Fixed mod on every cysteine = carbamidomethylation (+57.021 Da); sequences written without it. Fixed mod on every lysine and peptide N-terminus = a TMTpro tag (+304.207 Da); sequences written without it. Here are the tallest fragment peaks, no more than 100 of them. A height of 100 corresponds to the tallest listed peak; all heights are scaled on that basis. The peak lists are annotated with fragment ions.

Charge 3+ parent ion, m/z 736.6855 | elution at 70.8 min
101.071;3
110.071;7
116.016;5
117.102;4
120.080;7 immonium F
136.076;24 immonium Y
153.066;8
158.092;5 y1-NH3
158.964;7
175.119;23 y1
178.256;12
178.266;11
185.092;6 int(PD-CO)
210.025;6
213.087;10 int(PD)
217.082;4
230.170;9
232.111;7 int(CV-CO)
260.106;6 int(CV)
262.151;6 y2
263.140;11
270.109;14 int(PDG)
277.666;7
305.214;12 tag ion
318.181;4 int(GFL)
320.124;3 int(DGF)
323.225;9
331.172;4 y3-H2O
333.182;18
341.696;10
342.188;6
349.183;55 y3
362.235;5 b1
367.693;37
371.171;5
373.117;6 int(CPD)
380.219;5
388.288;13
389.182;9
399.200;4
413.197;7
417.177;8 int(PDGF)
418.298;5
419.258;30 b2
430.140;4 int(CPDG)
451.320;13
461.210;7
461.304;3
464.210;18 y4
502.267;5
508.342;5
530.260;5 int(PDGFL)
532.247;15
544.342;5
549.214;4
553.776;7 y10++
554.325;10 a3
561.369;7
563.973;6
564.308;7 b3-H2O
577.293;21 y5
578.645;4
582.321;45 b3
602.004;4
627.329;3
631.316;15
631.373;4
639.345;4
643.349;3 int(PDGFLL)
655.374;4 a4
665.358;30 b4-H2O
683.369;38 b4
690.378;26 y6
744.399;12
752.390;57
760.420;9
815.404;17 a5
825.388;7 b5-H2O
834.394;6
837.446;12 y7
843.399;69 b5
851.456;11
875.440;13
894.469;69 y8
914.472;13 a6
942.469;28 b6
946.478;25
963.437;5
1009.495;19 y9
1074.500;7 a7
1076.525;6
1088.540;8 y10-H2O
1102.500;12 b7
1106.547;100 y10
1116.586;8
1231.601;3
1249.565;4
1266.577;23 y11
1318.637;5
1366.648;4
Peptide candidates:
#1 GGYTCVCPDGFLLDSSR (very strong, 99%)
Error: +1.6 ppm
Bond coverage: 16 of 16
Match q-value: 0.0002
Organism: Mus musculus

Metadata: The origin of the sample is Mus musculus. Conditions of this sample: material: heart. Cleavage enzyme: trypsin. Fragment spectra were generated by HCD and measured on Orbitrap Fusion Lumos.